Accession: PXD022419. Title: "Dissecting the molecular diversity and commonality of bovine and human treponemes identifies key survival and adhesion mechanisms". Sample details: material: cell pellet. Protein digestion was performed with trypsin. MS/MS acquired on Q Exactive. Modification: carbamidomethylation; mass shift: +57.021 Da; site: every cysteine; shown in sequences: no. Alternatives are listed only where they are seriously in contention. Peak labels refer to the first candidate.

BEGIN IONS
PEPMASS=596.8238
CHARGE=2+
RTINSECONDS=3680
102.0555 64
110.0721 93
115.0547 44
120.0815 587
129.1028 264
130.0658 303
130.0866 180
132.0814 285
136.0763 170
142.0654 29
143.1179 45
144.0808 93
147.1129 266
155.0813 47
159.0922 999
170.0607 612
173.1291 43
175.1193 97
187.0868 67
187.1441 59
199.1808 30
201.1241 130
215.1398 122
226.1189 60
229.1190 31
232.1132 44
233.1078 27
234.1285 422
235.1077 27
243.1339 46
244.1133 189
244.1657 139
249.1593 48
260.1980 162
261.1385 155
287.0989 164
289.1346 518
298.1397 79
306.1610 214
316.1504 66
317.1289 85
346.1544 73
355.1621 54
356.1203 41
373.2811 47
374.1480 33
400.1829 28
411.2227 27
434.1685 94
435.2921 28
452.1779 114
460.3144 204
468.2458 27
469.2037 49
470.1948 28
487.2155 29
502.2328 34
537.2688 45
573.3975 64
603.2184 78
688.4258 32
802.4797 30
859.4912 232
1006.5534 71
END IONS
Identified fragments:
120.0815 → Imm-F
129.1028 → y1-H2O
130.0866 → y1-NH3
147.1129 → y1
159.0922 → Imm-W
260.1980 → y2
287.0989 → int GND
298.1397 → int DIS-H2O
306.1610 → a2
316.1504 → int DIS
373.2811 → y3
400.1829 → int GNDI
434.1685 → int FGND
460.3144 → y4
487.2155 → b4-H2O
573.3975 → y5
603.2184 → b5-NH3
688.4258 → y6
859.4912 → y8
1006.5534 → y9
First choice: WFGNDISIIK (confidence 99%)
Elemental formula: C57H85N13O15 | Monoisotopic mass: 1191.6288 Da | Intensity explained: 45% | Bond coverage: 8 of 9 | Precursor neutral mass: 1191.633 Da | Order not shown by the fragments: G3-N4